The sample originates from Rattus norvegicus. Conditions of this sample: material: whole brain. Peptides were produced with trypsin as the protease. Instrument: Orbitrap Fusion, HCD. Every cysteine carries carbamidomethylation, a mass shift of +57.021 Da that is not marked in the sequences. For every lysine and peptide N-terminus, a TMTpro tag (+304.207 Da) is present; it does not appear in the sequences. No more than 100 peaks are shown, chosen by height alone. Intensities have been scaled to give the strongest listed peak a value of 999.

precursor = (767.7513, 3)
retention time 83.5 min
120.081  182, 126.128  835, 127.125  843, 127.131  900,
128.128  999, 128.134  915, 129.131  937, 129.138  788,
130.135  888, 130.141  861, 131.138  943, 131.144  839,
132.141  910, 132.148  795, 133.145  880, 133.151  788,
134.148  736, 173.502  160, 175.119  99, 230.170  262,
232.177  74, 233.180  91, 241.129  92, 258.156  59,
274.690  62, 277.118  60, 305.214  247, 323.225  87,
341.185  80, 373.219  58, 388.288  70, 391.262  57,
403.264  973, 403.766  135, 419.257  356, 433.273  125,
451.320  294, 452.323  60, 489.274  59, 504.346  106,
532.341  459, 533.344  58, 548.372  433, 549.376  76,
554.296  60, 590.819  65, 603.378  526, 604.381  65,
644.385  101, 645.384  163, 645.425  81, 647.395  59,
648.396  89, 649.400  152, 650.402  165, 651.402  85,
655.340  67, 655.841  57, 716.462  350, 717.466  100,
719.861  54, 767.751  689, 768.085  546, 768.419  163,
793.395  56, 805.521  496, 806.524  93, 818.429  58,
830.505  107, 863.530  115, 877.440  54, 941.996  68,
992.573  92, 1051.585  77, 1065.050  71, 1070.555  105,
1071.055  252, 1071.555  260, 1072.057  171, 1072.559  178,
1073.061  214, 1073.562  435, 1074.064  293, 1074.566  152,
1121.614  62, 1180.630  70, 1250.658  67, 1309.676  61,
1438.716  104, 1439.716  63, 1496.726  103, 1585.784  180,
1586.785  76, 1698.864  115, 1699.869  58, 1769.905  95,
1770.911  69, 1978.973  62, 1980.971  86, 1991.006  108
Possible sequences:
1) NLALFEEEMDTRPK (secure)
Theoretical neutral mass: 2300.2332 Da
Share of listed intensity explained: 82%
Residues whose order the peaks leave open: M9-D10, T11-R12
Labelled peaks: 128.128 reporter ion; 403.264 y4^2; 131.138 reporter ion; 129.131 reporter ion; 128.134 reporter ion; 132.141 reporter ion; 127.131 reporter ion; 130.135 reporter ion; 133.145 reporter ion; 130.141 reporter ion; 127.125 reporter ion; 131.144 reporter ion; 126.128 reporter ion; 132.148 reporter ion; 133.151 reporter ion; 129.138 reporter ion; 134.148 reporter ion; 767.751 precursor^3; 768.085 precursor^3 iso1; 603.378 b3; 805.521 y4; 532.341 b2; 548.372 y2; 419.257 b1; 716.462 b4; 451.320 y1; 305.214 cleaved tag; 120.081 imm F; 1585.784 y10; 768.419 precursor^3 iso2; 403.766 y4^2 iso1; 1698.864 y11; 863.530 b5; 504.346 a2; 1438.716 y9; 1496.726 b10; 717.466 b4 iso1; 1769.905 y12; 806.524 y4 iso1; 992.573 b6; 1051.585 y6; 549.376 y2 iso1; 1586.785 y10 iso1; 1180.630 y7; 1770.911 y12 iso1; 941.996 y13^2; 655.340 y8^2; 1250.658 b8; 604.381 b3 iso1; 590.819 y7^2; 1439.716 y9 iso1; 1121.614 b7; 274.690 y2^2; 1309.676 y8; 277.118 internal-FE; 452.323 y1 iso1; 258.156 internal-TR; 1699.869 y11 iso1; 533.344 b2 iso1; 655.841 y8^2 iso1; 391.262 a1; 793.395 y10^2; 877.440 b12^2; 719.861 y9^2